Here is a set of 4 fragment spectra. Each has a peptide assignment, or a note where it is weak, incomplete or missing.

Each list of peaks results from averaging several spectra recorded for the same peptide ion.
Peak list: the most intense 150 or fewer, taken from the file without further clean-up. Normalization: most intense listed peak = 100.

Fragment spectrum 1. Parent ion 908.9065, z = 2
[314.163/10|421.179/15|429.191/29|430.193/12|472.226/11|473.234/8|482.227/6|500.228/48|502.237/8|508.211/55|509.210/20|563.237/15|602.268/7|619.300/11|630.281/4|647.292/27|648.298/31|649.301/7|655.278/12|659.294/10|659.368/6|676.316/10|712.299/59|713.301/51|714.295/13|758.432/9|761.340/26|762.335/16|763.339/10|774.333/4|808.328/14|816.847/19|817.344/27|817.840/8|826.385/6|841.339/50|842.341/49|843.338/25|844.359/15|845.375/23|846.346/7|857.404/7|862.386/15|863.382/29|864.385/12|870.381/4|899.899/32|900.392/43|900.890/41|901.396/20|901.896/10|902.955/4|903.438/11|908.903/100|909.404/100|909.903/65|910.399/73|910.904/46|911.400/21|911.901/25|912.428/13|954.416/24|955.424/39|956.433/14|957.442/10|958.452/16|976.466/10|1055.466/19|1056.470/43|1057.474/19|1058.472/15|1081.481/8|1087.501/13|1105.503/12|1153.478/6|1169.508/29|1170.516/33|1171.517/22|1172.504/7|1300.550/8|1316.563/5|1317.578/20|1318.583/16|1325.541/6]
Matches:
- ALEDAFN(+0.98)TLEGFSC(+57.02)NK, almost certain
Mods: deamidation on N7 and carbamidomethylation on C14
Fragment matches:
mz,ion
314.163,b3+
421.179,y3+
429.191,b4+
430.193,b4+ isotope
472.226,a5+
482.227,b5-H2O+
500.228,b5+
508.211,y4+
509.210,y4+ isotope
619.300,a6+
647.292,b6+
655.278,y5+
659.294,y11++
712.299,y6+
713.301,y6+ isotope
714.295,y6+ 2nd isotope
808.328,y14-NH3++
816.847,y14++
817.344,y14++ isotope
817.840,y14++ 2nd isotope
841.339,y7+
842.341,y7+ isotope
843.338,y7+ 2nd isotope
845.375,b8-H2O+
846.346,b8-NH3+
863.382,b8+
864.385,b8+ isotope
899.899,prec-H2O++
900.392,prec-NH3++
900.890,prec-NH3++ isotope
901.396,prec-NH3++ 2nd isotope
901.896,prec-NH3++ 3rd isotope
908.903,prec++
909.404,prec++ isotope
909.903,prec++ 2nd isotope
910.399,prec++ 3rd isotope
954.416,y8+
958.452,b9-H2O+
976.466,b9+
1055.466,y9+
1087.501,b10-H2O+
1105.503,b10+
1153.478,y10-NH3+
1170.516,y10+
1171.517,y10+ isotope
1172.504,y10+ 2nd isotope
1300.550,y11-NH3+
1317.578,y11+
1318.583,y11+ isotope

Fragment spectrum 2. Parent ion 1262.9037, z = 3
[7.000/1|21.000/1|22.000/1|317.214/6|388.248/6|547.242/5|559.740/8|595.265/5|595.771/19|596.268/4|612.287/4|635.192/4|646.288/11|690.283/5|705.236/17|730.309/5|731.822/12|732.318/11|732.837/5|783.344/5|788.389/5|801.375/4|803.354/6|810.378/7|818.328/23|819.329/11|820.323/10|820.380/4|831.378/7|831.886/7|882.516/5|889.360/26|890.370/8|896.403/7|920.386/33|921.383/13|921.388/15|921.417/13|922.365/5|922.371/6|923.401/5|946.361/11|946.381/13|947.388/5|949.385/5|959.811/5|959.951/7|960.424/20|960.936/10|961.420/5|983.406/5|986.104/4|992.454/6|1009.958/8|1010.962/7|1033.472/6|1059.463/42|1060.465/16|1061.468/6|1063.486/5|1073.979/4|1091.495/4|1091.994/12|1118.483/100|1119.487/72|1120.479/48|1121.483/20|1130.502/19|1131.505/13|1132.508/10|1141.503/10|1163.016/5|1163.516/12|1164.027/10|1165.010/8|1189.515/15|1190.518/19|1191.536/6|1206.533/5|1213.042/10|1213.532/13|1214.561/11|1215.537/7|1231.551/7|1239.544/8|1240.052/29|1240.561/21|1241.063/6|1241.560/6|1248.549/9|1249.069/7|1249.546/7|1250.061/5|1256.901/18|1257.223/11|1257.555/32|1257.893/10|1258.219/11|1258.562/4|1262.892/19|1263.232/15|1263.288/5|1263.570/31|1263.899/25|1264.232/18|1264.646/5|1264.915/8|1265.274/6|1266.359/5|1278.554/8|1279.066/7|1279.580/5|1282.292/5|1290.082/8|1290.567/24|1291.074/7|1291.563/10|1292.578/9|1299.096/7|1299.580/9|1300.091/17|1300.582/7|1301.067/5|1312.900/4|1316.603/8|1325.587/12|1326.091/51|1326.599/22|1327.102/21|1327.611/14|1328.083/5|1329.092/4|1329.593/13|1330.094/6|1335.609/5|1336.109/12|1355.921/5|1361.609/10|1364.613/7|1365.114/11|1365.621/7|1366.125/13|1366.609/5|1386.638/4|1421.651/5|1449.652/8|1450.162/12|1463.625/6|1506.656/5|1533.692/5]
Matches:
- AEC(+57.02)SEQLAGLATC(+57.02)LTYVQ(+0.98)EQATATAPTPDC(+57.02)C(+57.02)AGLK, about even
- AEC(+57.02)SEQLAGLATC(+57.02)LTYVQEQ(+0.98)ATATAPTPDC(+57.02)C(+57.02)AGLK, about even
Fragment matches under the best match:
mz,ion
317.214,y3+
388.248,y4+
559.740,y10++
595.265,y11++
705.236,b6+
731.822,y14++
732.318,y14++ isotope
818.328,b7+
819.329,b7+ isotope
820.323,b7+ 2nd isotope
831.378,y16++
831.886,y16++ isotope
889.360,b8+
890.370,b8+ isotope
920.386,y8+
921.383,y8+ isotope
921.388,y8+ isotope
946.381,b9+
947.388,b9+ isotope
960.424,y18++
960.936,y18++ isotope
1009.958,y19++
1059.463,b10+
1060.465,b10+ isotope
1061.468,b10+ 2nd isotope
1091.495,y20++
1118.483,y10+
1119.487,y10+ isotope
1120.479,y10+ 2nd isotope
1121.483,y10+ 3rd isotope
1130.502,b11+
1131.505,b11+ isotope
1132.508,b11+ 2nd isotope
1189.515,y11+
1190.518,y11+ isotope
1191.536,y11+ 2nd isotope
1231.551,b12+
1256.901,prec-H2O+++
1257.223,prec-H2O+++ isotope
1257.555,prec-H2O+++ 2nd isotope
1257.893,prec-H2O+++ 3rd isotope
1262.892,prec+++
1263.232,prec+++ isotope
1263.570,prec+++ 2nd isotope
1263.899,prec+++ 3rd isotope
1278.554,y23++
1279.066,y23++ isotope
1279.580,y23++ 2nd isotope
1290.567,y12+
1291.563,y12+ isotope
1292.578,y12+ 2nd isotope
1361.609,y13+
1364.613,y25++
1365.114,y25++ isotope
1365.621,y25++ 2nd isotope
1366.125,y25++ 3rd isotope
1449.652,y27++
1450.162,y27++ isotope
1533.692,y15+

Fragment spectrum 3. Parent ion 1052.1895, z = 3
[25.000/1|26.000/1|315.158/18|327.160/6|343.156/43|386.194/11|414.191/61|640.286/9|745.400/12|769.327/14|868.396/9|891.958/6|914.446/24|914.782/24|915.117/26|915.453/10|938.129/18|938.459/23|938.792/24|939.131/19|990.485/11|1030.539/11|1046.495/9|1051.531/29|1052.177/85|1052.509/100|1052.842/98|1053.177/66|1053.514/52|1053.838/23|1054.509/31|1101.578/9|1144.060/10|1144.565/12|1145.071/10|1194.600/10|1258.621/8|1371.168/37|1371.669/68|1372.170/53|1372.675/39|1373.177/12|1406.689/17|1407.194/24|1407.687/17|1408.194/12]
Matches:
- DAGVAPEEVNYINAHATSTLAGDLAEVN(+0.98)AIK, highly likely
Mods: deamidation on N28
Fragment matches:
mz,ion
315.158,a4+
343.156,b4+
386.194,a5+
414.191,b5+
640.286,b7+
745.400,y7+
769.327,b8+
868.396,b9+
891.958,y18++
1030.539,y10+
1046.495,prec-NH3+++
1052.177,prec+++
1052.509,prec+++ isotope
1052.842,prec+++ 2nd isotope
1053.177,prec+++ 3rd isotope
1101.578,y11+
1144.060,y22++
1144.565,y22++ isotope
1145.071,y22++ 2nd isotope
1371.168,y26++
1371.669,y26++ isotope
1372.170,y26++ 2nd isotope
1372.675,y26++ 3rd isotope
1406.689,y27++
1407.194,y27++ isotope
1407.687,y27++ 2nd isotope
1408.194,y27++ 3rd isotope

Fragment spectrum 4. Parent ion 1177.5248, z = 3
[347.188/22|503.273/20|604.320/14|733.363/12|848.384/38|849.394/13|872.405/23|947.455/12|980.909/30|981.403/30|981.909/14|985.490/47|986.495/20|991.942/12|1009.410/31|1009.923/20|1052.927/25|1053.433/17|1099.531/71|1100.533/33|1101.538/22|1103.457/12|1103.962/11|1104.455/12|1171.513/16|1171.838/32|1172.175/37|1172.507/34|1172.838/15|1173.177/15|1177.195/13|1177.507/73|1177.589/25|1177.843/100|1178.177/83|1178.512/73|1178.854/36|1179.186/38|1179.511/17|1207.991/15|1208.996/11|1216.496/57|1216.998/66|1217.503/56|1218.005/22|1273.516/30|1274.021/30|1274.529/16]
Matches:
- APDLSQM(+15.99)ILNPETSGPGQEDNDEEVDETGVEAK, highly likely
Mods: oxidation on M7
Fragment matches:
mz,ion
347.188,y3+
503.273,y5+
604.320,y6+
733.363,y7+
848.384,y8+
849.394,y8+ isotope
872.405,b8+
947.455,y9+
980.909,y18++
981.403,y18++ isotope
981.909,y18++ 2nd isotope
985.490,b9+
986.495,b9+ isotope
1009.410,y19++
1009.923,y19++ isotope
1052.927,y20++
1053.433,y20++ isotope
1099.531,b10+
1100.533,b10+ isotope
1101.538,b10+ 2nd isotope
1103.457,y21++
1103.962,y21++ isotope
1104.455,y21++ 2nd isotope
1171.513,prec-H2O+++
1171.838,prec-H2O+++ isotope
1172.175,prec-H2O+++ 2nd isotope
1172.507,prec-H2O+++ 3rd isotope
1177.507,prec+++
1177.843,prec+++ isotope
1178.177,prec+++ 2nd isotope
1178.512,prec+++ 3rd isotope
1207.991,y23-NH3++
1216.496,y23++
1216.998,y23++ isotope
1217.503,y23++ 2nd isotope
1218.005,y23++ 3rd isotope
1273.516,y24++
1274.021,y24++ isotope
1274.529,y24++ 2nd isotope

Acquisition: Organism(s): Zea mays. Precursors were fragmented using CID.